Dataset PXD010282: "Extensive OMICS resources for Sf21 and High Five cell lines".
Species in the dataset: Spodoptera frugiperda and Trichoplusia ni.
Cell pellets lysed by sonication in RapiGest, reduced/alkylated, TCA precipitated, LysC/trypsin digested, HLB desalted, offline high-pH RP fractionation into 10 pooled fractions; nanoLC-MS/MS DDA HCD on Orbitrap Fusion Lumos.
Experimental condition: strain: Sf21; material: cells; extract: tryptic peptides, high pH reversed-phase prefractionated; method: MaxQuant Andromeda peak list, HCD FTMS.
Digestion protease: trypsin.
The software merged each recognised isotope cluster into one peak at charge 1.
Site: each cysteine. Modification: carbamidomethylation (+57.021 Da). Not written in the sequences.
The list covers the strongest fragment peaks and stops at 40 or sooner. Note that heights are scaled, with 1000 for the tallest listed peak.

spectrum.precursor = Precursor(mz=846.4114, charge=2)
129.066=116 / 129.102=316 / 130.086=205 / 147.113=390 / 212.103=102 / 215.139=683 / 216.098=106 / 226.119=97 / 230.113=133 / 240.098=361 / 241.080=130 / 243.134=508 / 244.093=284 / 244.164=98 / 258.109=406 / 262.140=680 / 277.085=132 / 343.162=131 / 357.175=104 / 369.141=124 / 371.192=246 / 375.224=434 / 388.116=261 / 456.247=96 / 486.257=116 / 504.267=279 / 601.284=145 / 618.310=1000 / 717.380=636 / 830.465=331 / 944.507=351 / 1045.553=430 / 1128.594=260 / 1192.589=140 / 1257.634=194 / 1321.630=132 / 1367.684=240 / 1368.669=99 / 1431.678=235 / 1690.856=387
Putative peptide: IEQEM[Oxidation]TNLVNELDK - almost certain, 99%
Chemical formula: C70H118N18O28S
Cleavages seen: 12 of 13
Taxon: Spodoptera frugiperda
Annotation:
y1-H2O+	129.102
y1-NH3+	130.086
y1+	147.113
a2+	215.139
int TN	216.098
int EQ-CO	230.113
int EQ-H2O	240.098
b2+	243.134
int NE	244.093
int EQ	258.109
y2+	262.140
int EM[Oxidation]	277.085
int VNE	343.162
int NEL	357.175
b3+	371.192
y3+	375.224
int LVNE	456.247
y4-H2O+	486.257
y4+	504.267
y5-NH3+	601.284
y5+	618.310
y6+	717.380
y7+	830.465
y8+	944.507
y9+	1045.553
y10-CH4SO+	1128.594
y10+	1192.589
y11-CH4SO+	1257.634
y11+	1321.630
y12-H2O+	1431.678